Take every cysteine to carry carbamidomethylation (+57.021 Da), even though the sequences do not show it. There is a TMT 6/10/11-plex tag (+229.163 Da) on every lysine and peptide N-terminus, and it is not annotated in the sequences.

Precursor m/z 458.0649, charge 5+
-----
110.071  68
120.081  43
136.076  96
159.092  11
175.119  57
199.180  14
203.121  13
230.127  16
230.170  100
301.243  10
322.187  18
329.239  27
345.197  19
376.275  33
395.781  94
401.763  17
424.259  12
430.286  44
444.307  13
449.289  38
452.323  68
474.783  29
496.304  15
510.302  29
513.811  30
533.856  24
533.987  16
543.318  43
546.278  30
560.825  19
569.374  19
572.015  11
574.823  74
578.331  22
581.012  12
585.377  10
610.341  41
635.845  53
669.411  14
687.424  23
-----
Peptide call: VALRLDEEDKLSHFR, secure, 99%
Chemical formula: C96[13C]8H170N26[15N]2O29; Error: -0.7 ppm; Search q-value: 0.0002; Source protein: Kynureninase (Kynu, Q9CXF0)
Peaks accounted for:
ion	m/z
y1	175.119
y2	322.187
y3++	230.127
y4	546.278
b1	329.239
b6++	449.289
b7++	513.811
b8++	578.331
b9++	635.845
b10+++	543.318
b11+++	581.012
a1	301.243
imm H	110.071
imm F	120.081
whole tag	230.170

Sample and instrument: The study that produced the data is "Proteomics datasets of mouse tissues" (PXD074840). The sample under study is from Mus musculus. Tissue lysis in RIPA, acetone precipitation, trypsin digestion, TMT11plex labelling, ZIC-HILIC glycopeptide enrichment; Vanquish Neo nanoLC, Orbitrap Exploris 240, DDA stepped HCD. Sample details: strain: C57BL/6N; sex: male and female mixed in TMT set. The digest was prepared with trypsin. Tandem mass spectra were obtained on Orbitrap Exploris 240 by means of HCD fragmentation.